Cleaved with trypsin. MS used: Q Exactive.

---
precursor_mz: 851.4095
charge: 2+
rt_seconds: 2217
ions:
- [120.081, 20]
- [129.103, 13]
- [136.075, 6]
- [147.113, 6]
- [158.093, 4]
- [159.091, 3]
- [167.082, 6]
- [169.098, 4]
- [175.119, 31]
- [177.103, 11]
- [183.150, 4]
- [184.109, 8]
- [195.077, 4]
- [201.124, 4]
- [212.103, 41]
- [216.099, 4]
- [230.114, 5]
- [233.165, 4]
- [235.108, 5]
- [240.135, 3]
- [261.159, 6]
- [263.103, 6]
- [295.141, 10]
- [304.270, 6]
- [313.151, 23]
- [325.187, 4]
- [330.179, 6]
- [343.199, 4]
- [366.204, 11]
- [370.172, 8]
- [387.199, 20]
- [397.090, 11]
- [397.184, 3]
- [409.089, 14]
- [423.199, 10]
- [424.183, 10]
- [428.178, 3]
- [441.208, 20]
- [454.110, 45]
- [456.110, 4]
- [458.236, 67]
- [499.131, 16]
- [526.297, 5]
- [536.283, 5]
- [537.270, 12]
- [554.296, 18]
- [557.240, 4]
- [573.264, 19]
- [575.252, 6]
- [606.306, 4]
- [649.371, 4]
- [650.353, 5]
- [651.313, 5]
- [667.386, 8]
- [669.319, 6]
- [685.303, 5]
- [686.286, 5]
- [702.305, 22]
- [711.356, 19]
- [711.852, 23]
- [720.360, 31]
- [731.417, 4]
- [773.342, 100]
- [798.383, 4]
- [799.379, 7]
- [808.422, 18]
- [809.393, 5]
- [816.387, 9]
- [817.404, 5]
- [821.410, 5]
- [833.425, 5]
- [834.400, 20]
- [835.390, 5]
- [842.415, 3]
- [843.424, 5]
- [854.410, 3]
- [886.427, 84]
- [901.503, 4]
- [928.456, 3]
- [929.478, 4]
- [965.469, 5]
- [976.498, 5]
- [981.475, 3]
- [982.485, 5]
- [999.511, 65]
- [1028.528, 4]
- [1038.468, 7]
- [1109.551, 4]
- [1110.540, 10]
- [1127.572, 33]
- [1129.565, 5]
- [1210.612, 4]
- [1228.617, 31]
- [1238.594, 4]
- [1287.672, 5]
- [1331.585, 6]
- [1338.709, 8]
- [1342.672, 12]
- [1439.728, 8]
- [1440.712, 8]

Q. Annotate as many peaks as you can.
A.
175.119	y1 +R
387.199	y3 +PD
458.236	y4 +A
573.264	y5 +D
702.305	y6 +E
773.342	y7 +A
886.427	y8 +I
999.511	y9 +L
1127.572	y10 +Q
1228.617	y11 +T
1342.672	y12 +N
720.360	y13²⁺ +P
263.103	b2 +FD
575.252	b5 +PNT
816.387	b7 +QL
929.478	b8 +I
158.093	y1-NH3
370.172	y3-NH3
441.208	y4-NH3
1109.551	y10-H2O
1110.540	y10-NH3
1210.612	y11-H2O
711.356	y13-H2O²⁺
711.852	y13-NH3²⁺
557.240	b5-H2O
686.286	b6-NH3
798.383	b7-H2O
235.108	a2
169.098	int(AP)
184.109	int(PN-CO)
212.103	int(PN)
216.099	int(NT)
230.114	int(TQ)
295.141	int(PNT-H2O)
313.151	int(PNT)
325.187	int(TQL-H2O)
343.199	int(TQL)
428.178	int(DPNT)
554.296	int(PNTQL)
120.081	imm. F

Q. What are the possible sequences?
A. {"FDPNTQLIAEDAPDR": "almost certain, 99%"}